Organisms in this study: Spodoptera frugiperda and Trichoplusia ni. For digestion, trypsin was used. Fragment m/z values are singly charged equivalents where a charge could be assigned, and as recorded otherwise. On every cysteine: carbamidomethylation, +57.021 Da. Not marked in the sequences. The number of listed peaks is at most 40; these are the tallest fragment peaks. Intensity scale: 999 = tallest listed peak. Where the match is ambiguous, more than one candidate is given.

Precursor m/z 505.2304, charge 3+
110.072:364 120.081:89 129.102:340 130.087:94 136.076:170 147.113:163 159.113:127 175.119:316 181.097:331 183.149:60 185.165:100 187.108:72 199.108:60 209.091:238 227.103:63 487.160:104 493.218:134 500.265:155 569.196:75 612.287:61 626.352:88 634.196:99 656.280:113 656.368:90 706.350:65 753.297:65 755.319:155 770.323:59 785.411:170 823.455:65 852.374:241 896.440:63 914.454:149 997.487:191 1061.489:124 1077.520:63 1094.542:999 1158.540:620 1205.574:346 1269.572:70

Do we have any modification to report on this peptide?
Yes, the peptide bears oxidation on M5.

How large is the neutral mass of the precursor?
1512.669 Da, the result of (m/z minus 1.00728) times 3.

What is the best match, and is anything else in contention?
EPEPM[Oxidation]EERPPMR [99%]

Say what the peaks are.
y(9)-CH4SO = 1094.542; y(9) = 1158.540; y(1) = 175.119; b(2)-H2O = 209.091; y(8)-CH4SO = 997.487; y(6) = 785.411; y(4) = 500.265; y(7) = 914.454; y(8) = 1061.489; y(5) = 656.368; y(10)-H2O = 1269.572; b(2) = 227.103; y(7)-H2O = 896.440; a(2) = 199.108

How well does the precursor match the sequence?
The m/z calculates to 505.2306, so the error is -0.5 ppm.

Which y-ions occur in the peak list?
y1, y4, y5, y6, y7, y8 and y9.

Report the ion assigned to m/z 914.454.
Peak at m/z 914.454, assigned y(7): the last 7 residues (EERPPMR), charge 1+.

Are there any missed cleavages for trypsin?
No missed cleavages.